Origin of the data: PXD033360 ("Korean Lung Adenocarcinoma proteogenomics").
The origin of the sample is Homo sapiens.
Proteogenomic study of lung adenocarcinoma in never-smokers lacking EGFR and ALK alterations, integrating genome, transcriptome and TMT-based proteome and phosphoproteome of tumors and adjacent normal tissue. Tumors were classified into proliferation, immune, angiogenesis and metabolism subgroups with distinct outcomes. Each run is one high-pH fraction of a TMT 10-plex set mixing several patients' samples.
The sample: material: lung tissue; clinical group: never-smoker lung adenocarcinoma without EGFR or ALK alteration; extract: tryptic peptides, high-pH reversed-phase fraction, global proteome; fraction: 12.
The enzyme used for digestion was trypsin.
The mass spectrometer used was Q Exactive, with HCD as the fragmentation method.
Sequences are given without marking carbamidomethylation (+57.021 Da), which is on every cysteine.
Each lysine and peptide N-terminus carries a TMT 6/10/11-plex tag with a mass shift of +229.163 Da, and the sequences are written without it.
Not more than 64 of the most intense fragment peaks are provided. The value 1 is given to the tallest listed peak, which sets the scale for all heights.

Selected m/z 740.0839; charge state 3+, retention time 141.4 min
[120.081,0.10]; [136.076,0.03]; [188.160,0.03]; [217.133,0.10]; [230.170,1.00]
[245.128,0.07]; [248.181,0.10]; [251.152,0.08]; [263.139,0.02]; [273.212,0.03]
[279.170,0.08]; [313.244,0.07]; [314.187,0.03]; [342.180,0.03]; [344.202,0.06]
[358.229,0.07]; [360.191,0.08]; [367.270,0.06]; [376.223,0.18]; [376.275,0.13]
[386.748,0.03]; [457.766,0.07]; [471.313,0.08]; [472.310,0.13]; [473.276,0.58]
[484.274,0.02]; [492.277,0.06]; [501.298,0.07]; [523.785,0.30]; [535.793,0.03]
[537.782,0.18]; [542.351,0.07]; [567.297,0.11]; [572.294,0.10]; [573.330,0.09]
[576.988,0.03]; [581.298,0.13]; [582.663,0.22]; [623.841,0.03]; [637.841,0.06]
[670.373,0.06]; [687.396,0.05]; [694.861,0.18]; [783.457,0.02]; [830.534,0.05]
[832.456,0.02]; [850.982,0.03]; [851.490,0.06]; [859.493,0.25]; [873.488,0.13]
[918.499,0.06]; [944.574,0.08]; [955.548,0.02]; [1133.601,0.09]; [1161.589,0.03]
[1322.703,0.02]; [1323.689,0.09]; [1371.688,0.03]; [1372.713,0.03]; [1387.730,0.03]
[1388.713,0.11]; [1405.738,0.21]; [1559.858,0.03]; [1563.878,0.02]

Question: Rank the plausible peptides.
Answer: RDVSLGGCSLNKPPFL (almost certain)

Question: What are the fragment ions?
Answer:
- 120.081: Imm-F
- 217.133: int PF-CO
- 230.170: cleaved tag
- 245.128: int PF
- 251.152: b2²⁺
- 279.170: y2
- 342.180: int PPF
- 344.202: b4²⁺
- 376.223: y3
- 457.766: b7²⁺
- 472.310: int NK
- 473.276: y4
- 484.274: b2-NH3
- 501.298: b2
- 537.782: b8²⁺
- 572.294: b9-H2O²⁺
- 581.298: b9²⁺
- 637.841: b10²⁺
- 670.373: b4-NH3
- 687.396: b4
- 694.861: b11²⁺
- 783.457: b5-NH3
- 830.534: y5
- 873.488: b12²⁺
- 944.574: y6
- 1161.589: b9
- 1371.688: b11-NH3
- 1388.713: b11

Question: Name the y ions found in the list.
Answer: y2, y3, y4, y5 and y6.